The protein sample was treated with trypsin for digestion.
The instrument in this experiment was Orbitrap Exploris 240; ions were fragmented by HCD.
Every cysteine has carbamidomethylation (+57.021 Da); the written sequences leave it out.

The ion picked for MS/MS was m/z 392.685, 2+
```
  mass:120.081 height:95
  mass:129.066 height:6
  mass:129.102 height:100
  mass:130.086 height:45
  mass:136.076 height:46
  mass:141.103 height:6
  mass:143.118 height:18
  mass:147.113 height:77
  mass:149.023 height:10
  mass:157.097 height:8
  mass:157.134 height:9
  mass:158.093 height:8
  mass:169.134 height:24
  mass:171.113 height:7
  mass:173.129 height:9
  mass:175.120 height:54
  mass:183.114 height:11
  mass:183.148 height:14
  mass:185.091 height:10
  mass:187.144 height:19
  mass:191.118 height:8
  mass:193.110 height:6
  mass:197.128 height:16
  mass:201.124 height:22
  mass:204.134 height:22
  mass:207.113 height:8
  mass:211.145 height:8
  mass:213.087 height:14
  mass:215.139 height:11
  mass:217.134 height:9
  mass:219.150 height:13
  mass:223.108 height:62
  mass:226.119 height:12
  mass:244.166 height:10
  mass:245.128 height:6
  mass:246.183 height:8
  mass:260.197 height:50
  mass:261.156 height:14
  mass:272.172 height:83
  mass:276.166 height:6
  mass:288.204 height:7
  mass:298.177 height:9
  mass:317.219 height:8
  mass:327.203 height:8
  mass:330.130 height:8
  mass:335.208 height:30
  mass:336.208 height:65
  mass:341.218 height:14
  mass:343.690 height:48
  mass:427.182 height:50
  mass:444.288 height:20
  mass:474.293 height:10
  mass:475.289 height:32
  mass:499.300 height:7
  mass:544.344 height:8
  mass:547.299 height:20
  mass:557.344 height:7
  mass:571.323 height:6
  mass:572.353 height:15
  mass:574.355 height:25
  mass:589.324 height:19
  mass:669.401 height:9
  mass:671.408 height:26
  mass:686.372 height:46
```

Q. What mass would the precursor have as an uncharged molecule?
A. 783.355 Da, obtained as 2 × (m/z − 1.00728).

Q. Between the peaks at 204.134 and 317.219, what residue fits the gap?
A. The residue matching the gap of 113.085 is leucine or isoleucine (L/I), residue mass 113.084.

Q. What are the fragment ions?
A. 147.11: y1 +K, 204.13: y2 +G, 317.22: y3 +L, 129.10: y1-H2O, 130.09: y1-NH3, 223.11: a2, 136.08: imm Y

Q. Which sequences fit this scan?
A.
  YSCGLGK | 0.90